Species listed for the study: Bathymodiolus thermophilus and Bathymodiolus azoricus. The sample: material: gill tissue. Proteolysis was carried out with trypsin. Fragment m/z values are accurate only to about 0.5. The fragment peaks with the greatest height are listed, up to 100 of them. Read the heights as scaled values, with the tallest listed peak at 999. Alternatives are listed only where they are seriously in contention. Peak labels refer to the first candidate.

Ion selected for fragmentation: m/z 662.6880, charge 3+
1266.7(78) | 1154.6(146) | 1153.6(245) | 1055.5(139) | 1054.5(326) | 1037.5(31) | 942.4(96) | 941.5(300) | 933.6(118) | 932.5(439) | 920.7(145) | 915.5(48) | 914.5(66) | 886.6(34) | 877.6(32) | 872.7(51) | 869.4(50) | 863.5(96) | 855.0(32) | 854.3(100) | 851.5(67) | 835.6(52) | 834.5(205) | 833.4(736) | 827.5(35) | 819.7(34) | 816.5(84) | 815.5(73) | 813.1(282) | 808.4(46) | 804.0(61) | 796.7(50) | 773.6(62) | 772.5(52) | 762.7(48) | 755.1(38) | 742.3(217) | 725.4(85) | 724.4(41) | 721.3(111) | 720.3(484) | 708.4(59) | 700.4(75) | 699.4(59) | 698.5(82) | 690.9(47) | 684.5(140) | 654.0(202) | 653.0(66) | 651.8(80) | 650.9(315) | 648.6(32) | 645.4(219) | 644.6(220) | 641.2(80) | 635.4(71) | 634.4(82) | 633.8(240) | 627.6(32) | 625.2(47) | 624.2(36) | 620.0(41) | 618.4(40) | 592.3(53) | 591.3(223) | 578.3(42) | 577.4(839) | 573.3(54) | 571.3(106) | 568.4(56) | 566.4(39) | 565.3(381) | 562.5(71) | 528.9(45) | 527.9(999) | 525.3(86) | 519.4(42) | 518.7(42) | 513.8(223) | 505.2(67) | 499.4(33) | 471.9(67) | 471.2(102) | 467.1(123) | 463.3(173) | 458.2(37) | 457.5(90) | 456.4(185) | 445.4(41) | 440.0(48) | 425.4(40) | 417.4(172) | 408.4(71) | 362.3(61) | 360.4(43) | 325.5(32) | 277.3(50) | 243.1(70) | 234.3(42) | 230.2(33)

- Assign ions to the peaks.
  234.3 y2, 243.1 b2, 362.3 y3, 417.4 y7^2+, 463.3 y4, 467.1 y8^2+, 471.2 b8^2+, 527.9 b9^2+, 571.3 b5, 577.4 b10^2+, 591.3 y5, 592.3 y5 M+1, 633.8 b11^2+, 644.6 y11^2+, 698.5 b12^2+, 708.4 y12^2+, 720.3 y6, 721.3 y6 M+1, 772.5 y13^2+, 813.1 b14^2+, 815.5 y7-18, 816.5 y7-17, 827.5 b7, 833.4 y7, 834.5 y7 M+1, 863.5 y15-18^2+, 914.5 y8-18, 920.7 b16^2+, 932.5 y8, 933.6 y8 M+1, 941.5 b8, 942.4 b8 M+1, 1037.5 b9-17, 1054.5 b9, 1055.5 b9 M+1, 1153.6 b10, 1154.6 b10 M+1, 1266.7 b11

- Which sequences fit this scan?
  LESLQQQNIVIEQTQSK
Probability: 0.99